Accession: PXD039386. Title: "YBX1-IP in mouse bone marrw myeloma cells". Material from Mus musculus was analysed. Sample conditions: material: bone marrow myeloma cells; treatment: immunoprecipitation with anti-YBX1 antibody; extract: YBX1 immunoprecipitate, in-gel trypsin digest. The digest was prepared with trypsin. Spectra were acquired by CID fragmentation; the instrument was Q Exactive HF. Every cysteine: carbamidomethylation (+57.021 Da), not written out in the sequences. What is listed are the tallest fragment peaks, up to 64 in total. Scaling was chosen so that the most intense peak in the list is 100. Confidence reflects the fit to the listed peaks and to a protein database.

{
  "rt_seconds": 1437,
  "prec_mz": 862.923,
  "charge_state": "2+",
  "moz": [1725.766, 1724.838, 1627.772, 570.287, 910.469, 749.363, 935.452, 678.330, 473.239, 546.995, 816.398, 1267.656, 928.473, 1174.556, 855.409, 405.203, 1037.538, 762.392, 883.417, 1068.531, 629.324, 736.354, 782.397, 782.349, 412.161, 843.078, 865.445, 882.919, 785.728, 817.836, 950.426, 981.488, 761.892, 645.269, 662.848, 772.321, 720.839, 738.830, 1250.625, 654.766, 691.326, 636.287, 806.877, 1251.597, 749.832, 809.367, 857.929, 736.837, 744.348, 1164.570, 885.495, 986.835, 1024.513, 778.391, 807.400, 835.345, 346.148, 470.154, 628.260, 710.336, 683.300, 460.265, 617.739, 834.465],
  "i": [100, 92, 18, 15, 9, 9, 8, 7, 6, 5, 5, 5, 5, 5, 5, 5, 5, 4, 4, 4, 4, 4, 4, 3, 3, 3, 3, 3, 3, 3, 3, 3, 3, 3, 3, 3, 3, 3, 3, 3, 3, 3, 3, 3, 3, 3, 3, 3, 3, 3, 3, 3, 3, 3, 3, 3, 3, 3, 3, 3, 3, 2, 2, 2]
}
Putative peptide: SN(+0.98)GPTPELLASSPPDNK
Est. probability: 85%
Formula: C73H117N19O29
Calculated mass: 1723.8265 Da
Explained intensity: 35%
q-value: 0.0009
From protein: FERM, ARHGEF and pleckstrin domain-containing protein 1 (Farp1, F8VPU2)
Protein positions: 864-880
Taxon: Mus musculus
Stretches of unproven order: S1-N2, G3-T5, P6-L8, P14-K17
Assigned peaks:
473.24  y4
570.29  y5 +P
744.35  y7 +SS
928.47  y9 +LA
1267.66  y12 +PEL
761.89  y15 2+ +GPT
910.47  b9
981.49  b10 +A
1068.53  b11 +S
1024.51  y10-NH3
1250.63  y12-NH3
1724.84  p
762.39  y15 2+ 13C